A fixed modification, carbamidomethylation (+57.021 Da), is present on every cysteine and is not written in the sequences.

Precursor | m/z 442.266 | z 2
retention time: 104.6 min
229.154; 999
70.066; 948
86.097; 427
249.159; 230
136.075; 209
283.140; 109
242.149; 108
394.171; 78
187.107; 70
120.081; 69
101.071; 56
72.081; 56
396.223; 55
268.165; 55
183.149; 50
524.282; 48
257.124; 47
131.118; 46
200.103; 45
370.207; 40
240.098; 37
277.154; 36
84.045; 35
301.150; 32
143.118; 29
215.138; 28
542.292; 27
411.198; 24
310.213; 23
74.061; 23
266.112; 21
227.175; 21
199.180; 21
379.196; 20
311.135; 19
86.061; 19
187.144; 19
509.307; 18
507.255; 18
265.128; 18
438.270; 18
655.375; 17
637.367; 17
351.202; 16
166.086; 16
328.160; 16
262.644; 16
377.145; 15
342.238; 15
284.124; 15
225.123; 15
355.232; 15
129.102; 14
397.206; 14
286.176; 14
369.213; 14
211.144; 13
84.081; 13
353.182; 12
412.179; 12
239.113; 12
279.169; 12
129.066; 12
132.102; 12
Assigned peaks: y2+ at 229.154, immonium P at 70.066, immonium L/I at 86.097, internal QAT-H2O at 283.140, b2+ at 242.149, immonium Q at 101.071, internal ATL-H2O at 268.165, b5-H2O+ at 524.282, internal QQ at 257.124, internal QA at 200.103, b3+ at 370.207, immonium Q-NH3 at 84.045, internal QAT at 301.150, internal TL at 215.138, b5+ at 542.292, immonium T at 74.061, internal TL-CO at 187.144, b6+ at 655.375, b6-H2O+ at 637.367, internal QQA at 328.160, y3+ at 342.238, b2-NH3+ at 225.123, internal ATL at 286.176, y2-H2O+ at 211.144, b3-NH3+ at 353.182, y1+ at 132.102
Putative peptide: LQQATLPI, 95%
Modified residues: none
Elemental formula: C40H70N10O12
Calculated mass: 882.5175 Da
Protein: Chymotrypsinogen B (P00767)
Residues: 155-162
Precursor neutral mass: 882.517 Da
Peptide ends: one end was not made by the enzyme
Residues the ladder does not order: L1-Q2, A4-T5

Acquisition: Species: Homo sapiens. The sample: material: normal distant gastric mucosa ECM (decellularized); clinical group: gastric adenocarcinoma patient. Protease used: trypsin. Run on Q Exactive, fragmented with HCD.